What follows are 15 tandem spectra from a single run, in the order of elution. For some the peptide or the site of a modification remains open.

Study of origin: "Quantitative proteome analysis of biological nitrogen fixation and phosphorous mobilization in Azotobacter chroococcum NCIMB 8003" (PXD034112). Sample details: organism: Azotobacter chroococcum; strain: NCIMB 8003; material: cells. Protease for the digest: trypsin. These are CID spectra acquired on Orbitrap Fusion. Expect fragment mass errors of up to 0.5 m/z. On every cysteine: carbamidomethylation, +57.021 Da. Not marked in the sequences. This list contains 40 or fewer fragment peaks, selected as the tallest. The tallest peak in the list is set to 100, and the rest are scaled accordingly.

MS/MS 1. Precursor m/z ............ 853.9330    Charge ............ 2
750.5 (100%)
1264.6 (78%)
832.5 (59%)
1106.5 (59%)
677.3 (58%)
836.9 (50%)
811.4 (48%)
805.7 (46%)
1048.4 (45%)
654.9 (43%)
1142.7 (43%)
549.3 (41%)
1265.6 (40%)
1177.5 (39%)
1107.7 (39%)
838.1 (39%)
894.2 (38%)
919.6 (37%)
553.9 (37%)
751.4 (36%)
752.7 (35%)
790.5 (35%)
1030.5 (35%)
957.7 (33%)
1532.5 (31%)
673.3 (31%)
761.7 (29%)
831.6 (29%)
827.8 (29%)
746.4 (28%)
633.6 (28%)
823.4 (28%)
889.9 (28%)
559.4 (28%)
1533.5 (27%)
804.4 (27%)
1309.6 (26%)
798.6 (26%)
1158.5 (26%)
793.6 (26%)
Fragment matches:
- y4, 549.3
- y5 +Q, 677.3
- y6 +I, 790.5
- y7 +E, 919.6
- y8 +E, 1048.4
- y9 +E, 1177.5
- y10 +S, 1264.6
- y13^2 +SGL, 761.7
- b10, 1030.5
- b11 +Q, 1158.5
- b14 +KM[+15.9949]V, 1532.5
- y10 M+1, 1265.6
- b14 M+1, 1533.5
ID: ANSGLSEEEIQKM[+15.9949]VR (prob. 99%)
Elemental formula: C69H119N21O27S
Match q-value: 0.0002
Order not shown by the fragments: A1-N2, S3-L5, K12-V14

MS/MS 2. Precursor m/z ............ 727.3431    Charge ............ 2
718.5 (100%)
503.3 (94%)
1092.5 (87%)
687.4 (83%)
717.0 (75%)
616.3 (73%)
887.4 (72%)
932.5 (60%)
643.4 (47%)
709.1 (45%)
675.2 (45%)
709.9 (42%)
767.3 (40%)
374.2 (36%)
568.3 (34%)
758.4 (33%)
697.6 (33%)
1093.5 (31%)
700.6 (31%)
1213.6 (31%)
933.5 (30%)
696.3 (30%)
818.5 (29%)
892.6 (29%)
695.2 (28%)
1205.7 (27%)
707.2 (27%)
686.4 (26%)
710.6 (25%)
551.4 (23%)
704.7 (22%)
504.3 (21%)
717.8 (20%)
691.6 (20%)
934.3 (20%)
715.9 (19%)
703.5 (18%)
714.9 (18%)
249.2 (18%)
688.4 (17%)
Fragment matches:
- y4, 374.2
- y5 +E, 503.3
- y6 +I, 616.3
- y7 +A, 687.4
- y8 +M, 818.5
- y9 +N, 932.5
- y10 +C, 1092.5
- y11 +L, 1205.7
- b2 +M[+15.9949]T, 249.2
- b6, 767.3
- precursor-H2O^2, 718.5
- y7 M+1, 688.4
- y9 M+1, 933.5
- y10 M+1, 1093.5
ID: M[+15.9949]TLCNMAIEAGAR (prob. 99%)
Elemental formula: C57H100N18O20S3
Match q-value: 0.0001
Order not shown by the fragments: M1-T2, A10-R13

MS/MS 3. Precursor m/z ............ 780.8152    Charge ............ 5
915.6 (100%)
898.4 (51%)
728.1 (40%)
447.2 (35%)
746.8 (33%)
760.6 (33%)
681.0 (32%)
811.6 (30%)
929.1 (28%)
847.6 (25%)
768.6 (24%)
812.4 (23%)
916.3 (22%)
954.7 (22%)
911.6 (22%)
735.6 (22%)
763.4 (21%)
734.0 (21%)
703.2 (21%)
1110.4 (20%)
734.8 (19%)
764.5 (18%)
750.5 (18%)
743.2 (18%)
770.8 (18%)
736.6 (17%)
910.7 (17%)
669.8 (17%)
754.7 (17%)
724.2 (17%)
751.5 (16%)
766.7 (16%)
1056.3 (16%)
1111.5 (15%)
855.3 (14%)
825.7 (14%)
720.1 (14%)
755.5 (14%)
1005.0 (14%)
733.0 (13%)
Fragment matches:
- y5, 447.2
- y10, 1110.4
- y16^2, 847.6
- y18^2 +LT, 954.7
- y19^2 +T, 1005.0
- y21^3 +KT, 746.8
- y23^3 +HG, 811.6
- b25^3, 855.3
- y10 M+1, 1111.5
ID: NKPHVNVGTIGHVDHGKTTLTAALTKVCSETWGGSAR (prob. 90%)
Elemental formula: C167H271N53O53S
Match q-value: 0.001
Order not shown by the fragments: N1-D14, H15-G16, K17-T18, L20-T21, A22-T25, K26-V27, C28-W32, G33-R37

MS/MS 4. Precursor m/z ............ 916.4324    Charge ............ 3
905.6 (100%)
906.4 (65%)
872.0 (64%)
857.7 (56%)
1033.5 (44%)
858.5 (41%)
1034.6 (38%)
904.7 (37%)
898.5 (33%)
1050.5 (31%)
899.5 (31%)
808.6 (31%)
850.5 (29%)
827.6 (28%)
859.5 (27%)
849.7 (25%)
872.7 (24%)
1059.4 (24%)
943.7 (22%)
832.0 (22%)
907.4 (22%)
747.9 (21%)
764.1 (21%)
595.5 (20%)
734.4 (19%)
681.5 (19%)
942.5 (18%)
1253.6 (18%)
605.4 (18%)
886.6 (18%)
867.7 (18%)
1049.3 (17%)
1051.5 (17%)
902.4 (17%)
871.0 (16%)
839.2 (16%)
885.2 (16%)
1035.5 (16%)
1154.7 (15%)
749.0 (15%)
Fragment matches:
- y8, 905.6
- y10 +GA, 1033.5
- y15^2, 747.9
- b8, 827.6
- b9 +D, 942.5
- b11 +PD, 1154.7
- b12 +V, 1253.6
- b18^2, 886.6
- b7-NH3, 681.5
- y7 or b16^2, 808.6
ID: NVGKLDAEDPDVGTGM[+15.9949]VGAPACGDVMR (prob. 90%)
Elemental formula: C111H183N33O42S3
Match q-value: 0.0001
Order not shown by the fragments: N1-E8, P10-D11, G13-V17, P20-R27

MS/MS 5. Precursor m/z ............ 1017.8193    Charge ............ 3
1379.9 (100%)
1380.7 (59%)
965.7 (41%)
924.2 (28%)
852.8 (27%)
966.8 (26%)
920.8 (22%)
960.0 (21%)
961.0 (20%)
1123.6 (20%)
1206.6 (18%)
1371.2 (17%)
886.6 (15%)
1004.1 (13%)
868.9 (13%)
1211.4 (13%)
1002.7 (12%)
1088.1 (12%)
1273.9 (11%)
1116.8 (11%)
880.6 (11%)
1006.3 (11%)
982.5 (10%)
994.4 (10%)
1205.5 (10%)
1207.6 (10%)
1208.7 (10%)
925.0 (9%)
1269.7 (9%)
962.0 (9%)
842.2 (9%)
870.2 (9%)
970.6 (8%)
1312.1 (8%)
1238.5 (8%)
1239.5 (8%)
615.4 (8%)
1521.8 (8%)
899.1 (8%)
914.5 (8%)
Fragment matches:
- y8, 880.6
- y10 +NE, 1123.6
- y11 +D, 1238.5
- y16^2, 924.2
- y22^2, 1273.9
- b11, 1205.5
- y24^2 or b25^2, 1379.9
ID: GVHPDNEEIVDERHADDNEPFSALAFK (prob. 90%)
Elemental formula: C132H195N37O47
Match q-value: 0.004
Order not shown by the fragments: G1-D5, N6-D11, E12-D16, N18-E19, P20-K27

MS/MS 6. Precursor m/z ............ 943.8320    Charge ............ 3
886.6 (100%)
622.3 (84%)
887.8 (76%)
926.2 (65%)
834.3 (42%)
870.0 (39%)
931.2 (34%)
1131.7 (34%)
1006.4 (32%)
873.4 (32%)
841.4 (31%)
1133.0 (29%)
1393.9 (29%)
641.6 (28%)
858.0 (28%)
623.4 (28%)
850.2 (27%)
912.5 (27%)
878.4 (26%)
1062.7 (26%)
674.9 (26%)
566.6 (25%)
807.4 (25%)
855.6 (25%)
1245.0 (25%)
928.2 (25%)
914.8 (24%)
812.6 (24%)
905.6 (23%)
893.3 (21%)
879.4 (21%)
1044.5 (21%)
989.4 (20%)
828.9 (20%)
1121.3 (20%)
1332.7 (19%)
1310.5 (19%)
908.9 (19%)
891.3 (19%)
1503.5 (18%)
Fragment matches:
- y6, 622.3
- y9 +VAL, 905.6
- y11 +PE, 1131.7
- y11^2, 566.6
- y18^2, 926.2
- y21^2 +NGT, 1062.7
- y24^2 +YSD, 1245.0
- y25^3 +K, 873.4
- b16^2, 850.2
- y6 M+1, 623.4
ID: LVKYSDNGTSVSSVNFPEVALPSHPGK (prob. 60%)

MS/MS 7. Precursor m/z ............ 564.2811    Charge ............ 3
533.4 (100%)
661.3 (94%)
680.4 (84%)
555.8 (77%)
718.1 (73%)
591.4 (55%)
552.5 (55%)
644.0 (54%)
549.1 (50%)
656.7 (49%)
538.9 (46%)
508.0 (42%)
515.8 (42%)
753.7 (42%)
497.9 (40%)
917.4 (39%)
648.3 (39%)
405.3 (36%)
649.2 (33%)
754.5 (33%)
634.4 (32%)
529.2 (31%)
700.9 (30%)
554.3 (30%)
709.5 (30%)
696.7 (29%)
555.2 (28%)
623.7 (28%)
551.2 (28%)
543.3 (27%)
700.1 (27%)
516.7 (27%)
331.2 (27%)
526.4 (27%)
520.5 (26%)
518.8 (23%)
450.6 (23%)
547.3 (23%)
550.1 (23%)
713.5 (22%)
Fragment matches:
- y3 +MVR, 405.3
- y4 +Q, 533.4
- y5 +Q, 661.3
- y5^2, 331.2
- y13^2, 753.7
- b9, 917.4
- b10^2 +I, 515.8
- b12^2 +QQ, 644.0
- b13^2 +M, 709.5
ID: ANSGLSEEEIQQMVR (prob. 99%)
Elemental formula: C68H115N21O27S
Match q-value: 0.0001
Order not shown by the fragments: A1-N2, S3-E9, V14-R15

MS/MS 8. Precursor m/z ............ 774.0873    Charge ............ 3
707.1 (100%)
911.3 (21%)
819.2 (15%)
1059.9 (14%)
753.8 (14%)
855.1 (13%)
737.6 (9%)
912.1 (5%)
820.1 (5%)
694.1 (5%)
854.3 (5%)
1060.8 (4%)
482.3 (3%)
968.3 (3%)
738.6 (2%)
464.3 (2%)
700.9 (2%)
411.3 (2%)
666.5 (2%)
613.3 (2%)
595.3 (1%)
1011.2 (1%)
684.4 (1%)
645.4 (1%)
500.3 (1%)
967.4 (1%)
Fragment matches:
- y13^2, 694.1
- y14^2 +S, 737.6
- y15^2 +Y, 819.2
- y16^2 +A, 854.3
- y17^2 +I, 911.3
- y20^2 +PSI, 1059.9
- y20^3, 707.1
- b5-H2O, 482.3
ID: TTPSIIAYSNDGEILVGQSAKR (prob. 90%)
Elemental formula: C100H166N28O35
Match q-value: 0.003
Order not shown by the fragments: P3-I5, N10-R22

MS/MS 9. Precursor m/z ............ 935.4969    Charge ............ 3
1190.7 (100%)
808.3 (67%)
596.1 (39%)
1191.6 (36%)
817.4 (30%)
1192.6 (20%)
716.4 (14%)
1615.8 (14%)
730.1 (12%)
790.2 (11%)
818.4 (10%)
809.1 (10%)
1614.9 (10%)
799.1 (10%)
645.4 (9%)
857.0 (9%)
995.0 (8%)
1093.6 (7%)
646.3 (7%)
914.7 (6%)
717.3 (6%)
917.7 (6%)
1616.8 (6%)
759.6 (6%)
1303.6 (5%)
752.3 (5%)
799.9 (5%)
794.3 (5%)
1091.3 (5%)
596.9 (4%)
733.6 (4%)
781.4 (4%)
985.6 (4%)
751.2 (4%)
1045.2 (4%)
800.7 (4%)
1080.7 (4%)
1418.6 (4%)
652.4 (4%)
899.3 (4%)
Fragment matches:
- y6, 645.4
- y7 +A, 716.4
- y8 +T, 817.4
- y10 +YI, 1093.6
- y11 +P, 1190.7
- y11^2, 596.1
- y12^2 +L, 652.4
- b15, 1614.9
- b15^2, 808.3
- b19^2, 1045.2
- b20^2 +A, 1080.7
- b15-H2O^2, 799.1
- b18-H2O^2, 985.6
- y7 M+1, 717.3
- y8 M+1, 818.4
- y11 M+1, 1191.6
ID: AKIELSSSQQTDVNLPYITADQTGPK (prob. 60%)

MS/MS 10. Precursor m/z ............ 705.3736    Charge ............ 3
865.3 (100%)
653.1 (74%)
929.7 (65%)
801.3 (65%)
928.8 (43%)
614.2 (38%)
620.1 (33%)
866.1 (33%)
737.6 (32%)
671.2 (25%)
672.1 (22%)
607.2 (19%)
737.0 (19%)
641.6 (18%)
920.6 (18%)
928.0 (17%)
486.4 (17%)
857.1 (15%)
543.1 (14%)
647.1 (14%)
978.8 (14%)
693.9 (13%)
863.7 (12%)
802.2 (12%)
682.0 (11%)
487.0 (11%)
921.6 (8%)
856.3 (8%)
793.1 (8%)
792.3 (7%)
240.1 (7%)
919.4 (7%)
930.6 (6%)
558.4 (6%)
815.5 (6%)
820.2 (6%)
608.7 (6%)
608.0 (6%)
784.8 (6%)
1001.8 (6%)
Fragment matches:
- y5, 558.4
- y7 +QE, 815.5
- y9^2 +LR, 543.1
- y10^2 +Q, 607.2
- y11^2 +E, 671.2
- y12^2 +M, 737.0
- y13^2 +Q, 801.3
- y14^2 +Q, 865.3
- y15^2 +Q, 928.8
- y15^3, 620.1
- y16^2 +V, 978.8
- y16^3, 653.1
- y17^3 +S, 682.0
- b3-H2O, 240.1
- b11-H2O^2, 641.6
- y8^2 or a5, 486.4
ID: ASVQQQMEQLRQELNGVR (prob. 99%)
Elemental formula: C86H148N30O30S
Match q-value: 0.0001
Order not shown by the fragments: L10-R11, Q12-E13, L14-R18

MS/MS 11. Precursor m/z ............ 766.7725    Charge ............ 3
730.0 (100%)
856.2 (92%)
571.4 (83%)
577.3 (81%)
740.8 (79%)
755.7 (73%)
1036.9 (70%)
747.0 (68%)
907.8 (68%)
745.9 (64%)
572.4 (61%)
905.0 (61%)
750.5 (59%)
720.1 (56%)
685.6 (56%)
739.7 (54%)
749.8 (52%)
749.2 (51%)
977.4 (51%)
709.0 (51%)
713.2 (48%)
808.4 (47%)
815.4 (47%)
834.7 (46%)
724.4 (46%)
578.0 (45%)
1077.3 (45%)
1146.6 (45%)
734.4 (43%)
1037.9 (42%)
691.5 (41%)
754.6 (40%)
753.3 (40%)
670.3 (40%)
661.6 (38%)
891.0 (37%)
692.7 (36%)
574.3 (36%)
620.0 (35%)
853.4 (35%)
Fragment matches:
- y5, 571.4
- y6 +V, 670.3
- y11^2, 577.3
- y20^2, 1036.9
ID: LLTTGPASYKIPTVADVPADLR (prob. 60%)

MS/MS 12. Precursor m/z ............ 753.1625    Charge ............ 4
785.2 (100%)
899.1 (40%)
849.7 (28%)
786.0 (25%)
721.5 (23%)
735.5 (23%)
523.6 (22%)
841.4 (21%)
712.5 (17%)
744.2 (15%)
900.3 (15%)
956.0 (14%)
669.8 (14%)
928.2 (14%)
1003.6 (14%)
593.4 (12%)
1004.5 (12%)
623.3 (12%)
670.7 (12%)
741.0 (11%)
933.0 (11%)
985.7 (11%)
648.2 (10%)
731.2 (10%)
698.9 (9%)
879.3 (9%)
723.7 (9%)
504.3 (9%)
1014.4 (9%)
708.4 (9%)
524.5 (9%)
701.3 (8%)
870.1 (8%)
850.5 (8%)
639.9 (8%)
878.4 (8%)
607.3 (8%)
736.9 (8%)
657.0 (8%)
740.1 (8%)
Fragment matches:
- y15^2, 785.2
- y16^2 +E, 849.7
- y17^2 +V, 899.1
- b6, 731.2
- b9 +GKS, 1003.6
- b11^2 +PI, 607.3
- b12^2 +V, 657.0
- b13^2 +E, 721.5
ID: IDM[+15.9949]INQGKSPIVEPGLEELLAEGVKTGR (prob. 90%)
Elemental formula: C130H221N35O44S
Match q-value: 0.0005
Order not shown by the fragments: I1-Q6, G7-S9, P10-I11, P14-R28

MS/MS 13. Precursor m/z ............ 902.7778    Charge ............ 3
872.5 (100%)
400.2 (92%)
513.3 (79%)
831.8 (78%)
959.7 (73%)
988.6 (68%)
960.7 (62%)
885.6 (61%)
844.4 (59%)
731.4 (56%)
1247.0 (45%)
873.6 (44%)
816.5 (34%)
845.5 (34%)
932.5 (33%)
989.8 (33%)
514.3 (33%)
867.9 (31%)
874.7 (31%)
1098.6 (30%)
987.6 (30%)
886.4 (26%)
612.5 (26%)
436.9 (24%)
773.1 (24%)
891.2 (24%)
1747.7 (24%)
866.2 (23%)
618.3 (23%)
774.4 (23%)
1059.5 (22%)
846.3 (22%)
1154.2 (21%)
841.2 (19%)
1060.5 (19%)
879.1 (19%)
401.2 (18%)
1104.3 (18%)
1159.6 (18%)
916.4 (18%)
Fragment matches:
- y4, 400.2
- y5 +L, 513.3
- y6 +V, 612.5
- y8 +PY, 872.5
- y8^2, 436.9
- y9 +S, 959.7
- y11 +SL, 1159.6
- y16^2, 867.9
- y19^2 +IAG, 988.6
- b6, 618.3
- b7 +I, 731.4
- b8 +I, 844.4
- b15^2, 774.4
- b17 +SL, 1747.7
- b22^2, 1154.2
- y4 M+1, 401.2
- y5 M+1, 514.3
- b8 M+1, 845.5
- y8 M+1, 873.6
ID: CGDADVIIAGGQENM[+15.9949]SLSPYVLPGAR (prob. 90%)
Elemental formula: C114H184N32O40S2
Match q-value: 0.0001
Order not shown by the fragments: C1-V6, A9-G10, G11-M15, S16-L17, P19-Y20, P23-R26

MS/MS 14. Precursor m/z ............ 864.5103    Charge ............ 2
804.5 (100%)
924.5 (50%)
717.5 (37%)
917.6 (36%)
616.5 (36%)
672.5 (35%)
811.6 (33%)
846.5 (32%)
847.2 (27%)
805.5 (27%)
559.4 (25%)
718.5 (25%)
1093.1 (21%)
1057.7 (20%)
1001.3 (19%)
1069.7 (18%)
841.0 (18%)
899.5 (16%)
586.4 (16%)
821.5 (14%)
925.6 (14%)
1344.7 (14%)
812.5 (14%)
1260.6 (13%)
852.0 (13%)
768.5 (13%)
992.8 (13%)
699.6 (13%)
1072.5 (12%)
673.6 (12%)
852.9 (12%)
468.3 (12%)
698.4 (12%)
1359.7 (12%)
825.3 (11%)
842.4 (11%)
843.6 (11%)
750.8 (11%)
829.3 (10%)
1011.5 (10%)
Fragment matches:
- y5, 559.4
- y6 +G, 616.5
- y7 +T, 717.5
- y8 +S, 804.5
- y9 +I, 917.6
- y12 +DDL, 1260.6
- y13 +V, 1359.7
- y16^2 +AIL, 829.3
- b5, 468.3
- b7 +DD, 698.4
- b8 +L, 811.6
- b9 +I, 924.5
- b10 +S, 1011.5
- y9-H2O, 899.5
- y8 M+1, 805.5
- b8 M+1, 812.5
- b9 M+1, 925.6
ID: AAILVDDLISTGGTLLR (prob. 99%)
Elemental formula: C76H134N20O25
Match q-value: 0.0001
Order not shown by the fragments: A2-L4, G13-R17

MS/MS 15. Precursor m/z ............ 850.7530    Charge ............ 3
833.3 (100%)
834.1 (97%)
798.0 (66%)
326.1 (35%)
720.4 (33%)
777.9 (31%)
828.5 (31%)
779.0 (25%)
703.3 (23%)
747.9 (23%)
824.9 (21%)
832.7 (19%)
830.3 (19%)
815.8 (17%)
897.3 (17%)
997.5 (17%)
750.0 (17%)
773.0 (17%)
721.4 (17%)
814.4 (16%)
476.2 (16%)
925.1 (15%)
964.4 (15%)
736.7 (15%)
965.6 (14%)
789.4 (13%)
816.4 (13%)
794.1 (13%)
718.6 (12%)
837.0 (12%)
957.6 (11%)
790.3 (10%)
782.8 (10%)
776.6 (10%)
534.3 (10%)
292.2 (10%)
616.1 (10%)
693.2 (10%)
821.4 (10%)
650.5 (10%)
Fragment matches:
- y7, 897.3
- b8, 703.3
- b10 +FF, 997.5
- b18^2, 957.6
ID: STGIGDTAFFGPEPEFFIFDEVK (prob. 60%)